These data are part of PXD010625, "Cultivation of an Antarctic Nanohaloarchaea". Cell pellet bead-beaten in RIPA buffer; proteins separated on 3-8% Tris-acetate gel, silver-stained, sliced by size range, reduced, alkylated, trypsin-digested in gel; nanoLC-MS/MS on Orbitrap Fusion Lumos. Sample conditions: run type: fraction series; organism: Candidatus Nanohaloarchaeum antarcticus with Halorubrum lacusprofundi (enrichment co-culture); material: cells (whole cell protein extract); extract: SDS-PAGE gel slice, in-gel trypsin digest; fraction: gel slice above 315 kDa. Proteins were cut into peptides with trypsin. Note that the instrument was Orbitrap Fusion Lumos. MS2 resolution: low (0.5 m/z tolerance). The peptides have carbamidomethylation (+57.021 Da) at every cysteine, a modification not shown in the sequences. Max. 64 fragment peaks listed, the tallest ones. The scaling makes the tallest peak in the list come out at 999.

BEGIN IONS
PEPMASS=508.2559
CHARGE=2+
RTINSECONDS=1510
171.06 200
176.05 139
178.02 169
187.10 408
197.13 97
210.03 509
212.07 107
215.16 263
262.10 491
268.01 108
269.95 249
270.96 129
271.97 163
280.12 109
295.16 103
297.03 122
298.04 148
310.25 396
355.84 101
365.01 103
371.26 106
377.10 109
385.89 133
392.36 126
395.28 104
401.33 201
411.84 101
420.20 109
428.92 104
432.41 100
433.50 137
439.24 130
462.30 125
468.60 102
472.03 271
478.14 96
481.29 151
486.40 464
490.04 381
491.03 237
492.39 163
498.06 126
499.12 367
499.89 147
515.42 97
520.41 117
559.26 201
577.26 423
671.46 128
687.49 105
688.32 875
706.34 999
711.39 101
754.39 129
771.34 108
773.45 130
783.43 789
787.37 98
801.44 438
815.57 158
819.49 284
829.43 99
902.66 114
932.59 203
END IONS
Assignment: VPIVDDDSR
Match probability: 0.95
Mods: none
Chemical formula: C42H70N12O17
Calculated monoisotopic mass: 1014.4982 Da
Mass error: -0.9 ppm
Explained intensity: 22%
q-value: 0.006
Neutral mass: 1014.497 Da
Fragment ions:
262.10  y2
377.10  y3
492.39  y4
706.34  y6
819.49  y7
197.13  b2
310.25  b3
754.39  b7
499.12  prec-H2O++